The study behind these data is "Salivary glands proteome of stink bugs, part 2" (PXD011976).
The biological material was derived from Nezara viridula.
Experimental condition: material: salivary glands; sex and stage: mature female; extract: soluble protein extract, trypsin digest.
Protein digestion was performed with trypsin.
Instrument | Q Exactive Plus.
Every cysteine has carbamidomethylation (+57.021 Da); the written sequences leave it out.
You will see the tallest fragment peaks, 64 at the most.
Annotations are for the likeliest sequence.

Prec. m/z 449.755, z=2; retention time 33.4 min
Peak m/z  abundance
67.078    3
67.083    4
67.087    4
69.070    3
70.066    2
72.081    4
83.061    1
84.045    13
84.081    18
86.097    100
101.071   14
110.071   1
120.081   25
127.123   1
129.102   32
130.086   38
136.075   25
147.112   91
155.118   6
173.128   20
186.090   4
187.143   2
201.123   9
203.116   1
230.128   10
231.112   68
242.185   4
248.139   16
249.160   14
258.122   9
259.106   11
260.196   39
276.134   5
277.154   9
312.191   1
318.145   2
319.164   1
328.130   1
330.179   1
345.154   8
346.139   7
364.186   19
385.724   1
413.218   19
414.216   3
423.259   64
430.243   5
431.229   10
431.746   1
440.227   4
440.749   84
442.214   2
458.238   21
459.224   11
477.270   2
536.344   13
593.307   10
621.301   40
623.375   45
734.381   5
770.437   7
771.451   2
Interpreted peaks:
mz,ion
147.112,y1
260.196,y2
423.259,y3
536.344,y4
623.375,y5
312.191,y5^2
770.437,y6
385.724,y6^2
276.134,b2
129.102,y1-18
130.086,y1-17
242.185,y2-18
258.122,b2-18
259.106,b2-17
345.154,b3-18
346.139,b3-17
458.238,b4-18
459.224,b4-17
621.301,b5-18
734.381,b6-18
101.071,a1
248.139,a2
440.749,prec-18^2
173.128,internal-SI-28
201.123,internal-SI
249.160,internal-IY-28
277.154,internal-IY
364.186,internal-SIY
477.270,internal-SIYI
84.045,imm(Q-17)
84.081,imm(K-17)
86.097,imm(L/I)
120.081,imm(F)
136.075,imm(Y)
Peptide call: QFSIYIK (99%)
Modified residues: none
Elemental formula: C44H67N9O11
From protein: Large ribosomal subunit protein uL18 (NEZAVI_LOCUS10697, A0A9P0HGZ5)
Position in protein: 222-228